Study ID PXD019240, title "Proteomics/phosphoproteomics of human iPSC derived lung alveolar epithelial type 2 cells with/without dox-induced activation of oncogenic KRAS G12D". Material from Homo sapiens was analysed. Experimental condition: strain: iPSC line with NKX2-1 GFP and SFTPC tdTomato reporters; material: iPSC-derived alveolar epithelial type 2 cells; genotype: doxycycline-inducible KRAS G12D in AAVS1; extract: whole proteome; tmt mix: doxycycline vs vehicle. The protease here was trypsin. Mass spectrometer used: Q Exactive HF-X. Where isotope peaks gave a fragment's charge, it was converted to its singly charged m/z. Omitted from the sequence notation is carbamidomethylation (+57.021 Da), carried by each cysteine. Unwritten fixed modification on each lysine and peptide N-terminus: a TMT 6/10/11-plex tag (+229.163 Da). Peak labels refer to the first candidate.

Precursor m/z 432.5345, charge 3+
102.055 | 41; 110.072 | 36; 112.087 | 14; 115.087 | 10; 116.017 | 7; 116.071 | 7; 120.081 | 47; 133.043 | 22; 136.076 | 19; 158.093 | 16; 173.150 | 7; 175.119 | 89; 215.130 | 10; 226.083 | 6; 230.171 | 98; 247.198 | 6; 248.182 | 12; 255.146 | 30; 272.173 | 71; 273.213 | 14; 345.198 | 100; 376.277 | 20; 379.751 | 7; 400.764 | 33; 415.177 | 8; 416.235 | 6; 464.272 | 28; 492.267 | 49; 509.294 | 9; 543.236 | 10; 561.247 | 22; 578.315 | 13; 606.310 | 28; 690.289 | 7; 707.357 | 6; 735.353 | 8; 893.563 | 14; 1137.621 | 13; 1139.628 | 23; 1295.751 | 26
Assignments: 175.119 -> y1 +R, 272.173 -> y2 +P, 561.247 -> y4 +EC, 690.289 -> y5 +E, 345.198 -> b1 +D, 492.267 -> b2 +F, 606.310 -> b3 +N, 735.353 -> b4 +E, 158.093 -> y1-17, 255.146 -> y2-17, 415.177 -> y3-17, 543.236 -> y4-18, 464.272 -> a2, 578.315 -> a3, 707.357 -> a4, 102.055 -> E immonium, 112.087 -> R-17 immonium, 120.081 -> F immonium, 133.043 -> C(cam) immonium, 230.171 -> intact tag
Putative peptide: DFNEECPR
How sure: 0.99
Could also be: -
Modifications: only the fixed ones
Monoisotopic mass: 1294.5815 Da
Share of listed intensity explained: 71%
Bonds covered: 6 of 7
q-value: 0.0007
Protein match: Scaffold protein ILK (ILK, Q13418)
Protein's organism: Homo sapiens